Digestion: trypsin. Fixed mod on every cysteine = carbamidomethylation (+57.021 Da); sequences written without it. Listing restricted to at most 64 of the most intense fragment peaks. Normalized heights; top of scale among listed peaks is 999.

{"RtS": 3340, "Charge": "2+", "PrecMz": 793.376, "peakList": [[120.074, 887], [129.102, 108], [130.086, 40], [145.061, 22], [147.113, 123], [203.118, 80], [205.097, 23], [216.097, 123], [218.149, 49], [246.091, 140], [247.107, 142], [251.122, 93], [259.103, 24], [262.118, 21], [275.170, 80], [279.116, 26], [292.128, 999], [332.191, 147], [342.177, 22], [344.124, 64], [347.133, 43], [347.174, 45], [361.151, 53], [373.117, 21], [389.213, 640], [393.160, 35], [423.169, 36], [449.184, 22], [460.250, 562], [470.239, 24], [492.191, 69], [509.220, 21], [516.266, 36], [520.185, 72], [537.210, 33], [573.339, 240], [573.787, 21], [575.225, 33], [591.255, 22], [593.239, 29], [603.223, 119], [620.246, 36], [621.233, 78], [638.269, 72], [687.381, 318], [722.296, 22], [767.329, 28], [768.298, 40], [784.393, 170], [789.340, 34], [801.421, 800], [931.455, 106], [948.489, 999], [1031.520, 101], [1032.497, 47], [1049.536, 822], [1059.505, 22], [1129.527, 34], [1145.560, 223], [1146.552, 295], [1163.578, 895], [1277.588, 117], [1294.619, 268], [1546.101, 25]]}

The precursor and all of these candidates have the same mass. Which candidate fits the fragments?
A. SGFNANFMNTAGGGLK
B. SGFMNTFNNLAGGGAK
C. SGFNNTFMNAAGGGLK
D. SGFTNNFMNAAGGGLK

B
b and y ion matches: 5 for A, 17 for B, 6 for C and 6 for D.

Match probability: 0.99
Assigned peaks: {"y1-H2O": 129.10, "y1-NH3": 130.09, "b2": 145.06, "y1": 147.11, "int. GF": 205.10, "int. NT": 216.10, "y2": 218.15, "int. MN": 246.09, "int. FM-CO": 251.12, "int. FN": 262.12, "y3": 275.17, "int. FM": 279.12, "b3": 292.13, "y4": 332.19, "int. NNL": 342.18, "y5": 389.21, "int. FMN": 393.16, "b4": 423.17, "y6": 460.25, "a5": 509.22, "y11-H2O²⁺": 516.27, "b5-NH3": 520.19, "b5": 537.21, "y7": 573.34, "y12-NH3²⁺": 573.79, "b6-H2O": 620.25, "b6-NH3": 621.23, "y8": 687.38, "b7-NH3": 768.30, "y9-NH3": 784.39, "y9": 801.42, "y10-NH3": 931.46, "y10": 948.49, "y11-H2O": 1031.52, "y11-NH3": 1032.50, "y11": 1049.54, "y12-H2O": 1145.56, "y12-NH3": 1146.55, "y12": 1163.58, "y13-NH3": 1277.59, "y13": 1294.62}